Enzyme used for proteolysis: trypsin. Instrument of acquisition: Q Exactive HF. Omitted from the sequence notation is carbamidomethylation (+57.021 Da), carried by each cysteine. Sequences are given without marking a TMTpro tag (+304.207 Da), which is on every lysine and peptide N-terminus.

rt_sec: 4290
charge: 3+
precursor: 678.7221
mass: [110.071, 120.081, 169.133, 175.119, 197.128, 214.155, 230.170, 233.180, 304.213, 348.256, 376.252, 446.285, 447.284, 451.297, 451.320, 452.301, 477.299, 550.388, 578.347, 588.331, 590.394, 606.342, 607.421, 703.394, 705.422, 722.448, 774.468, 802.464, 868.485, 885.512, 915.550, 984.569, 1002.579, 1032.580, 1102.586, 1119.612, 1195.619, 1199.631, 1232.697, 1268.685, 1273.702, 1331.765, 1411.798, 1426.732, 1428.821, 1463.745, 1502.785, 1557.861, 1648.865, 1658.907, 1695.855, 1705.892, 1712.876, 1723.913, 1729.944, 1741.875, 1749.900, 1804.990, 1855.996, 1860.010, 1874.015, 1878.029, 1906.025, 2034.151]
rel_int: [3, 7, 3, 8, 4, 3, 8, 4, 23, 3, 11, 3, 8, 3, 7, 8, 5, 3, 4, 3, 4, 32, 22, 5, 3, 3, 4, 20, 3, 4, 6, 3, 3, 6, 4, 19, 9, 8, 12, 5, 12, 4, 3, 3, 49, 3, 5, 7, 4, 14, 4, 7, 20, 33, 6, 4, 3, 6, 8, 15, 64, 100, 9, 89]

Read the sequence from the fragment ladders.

For the precursor at m/z 678.7221 in charge state 3+, the neutral mass is 2033.144 Da.

Series: y; read from: C-terminus; start: water plus a proton (19.018):
y1 175.119: +156.101 = R
y2 607.421: +432.302 = K(+304.21)
y3 722.448: +115.027 = D
y4 885.512: +163.064 = Y
y5 1032.580: +147.068 = F
y6 1119.612: +87.032 = S
y7 1232.697: +113.085 = L/I
y8 1331.765: +99.068 = V
y9 1428.821: +97.056 = P
y10 1557.861: +129.040 = E
y11 1658.907: +101.046 = T
Difference between MH+ and the last y ion: 375.24 = A with the terminal +304.21

b-ion series, N-terminus onward, starting at 1.007 (a proton):
b1 376.252: +375.245 = A with the terminal +304.21
b2 477.299: +101.047 = T
b3 606.342: +129.043 = E
b4 703.394: +97.052 = P
b5 802.464: +99.070 = V
b6 915.550: +113.086 = L/I
b7 1002.579: +87.029 = S

Record: peptide ATEPVISFYDKR, matched; mass 2033.144 Da, calculated. These steps cannot tell L from I.

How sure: 0.99
Peak labels: 175.119 y1, 607.421 y2, 304.213 y2²⁺, 722.448 y3, 885.512 y4, 1032.580 y5, 1119.612 y6, 1232.697 y7, 1331.765 y8, 1428.821 y9, 1557.861 y10, 1658.907 y11, 376.252 b1, 477.299 b2, 606.342 b3, 703.394 b4, 802.464 b5, 915.550 b6, 1002.579 b7, 590.394 y2-NH3, 705.422 y3-NH3, 868.485 y4-NH3, 1102.586 y6-NH3, 1411.798 y9-NH3, 588.331 b3-H2O, 984.569 b7-H2O, 348.256 a1, 578.347 a3, 774.468 a5, 2034.151 p, 120.081 imm F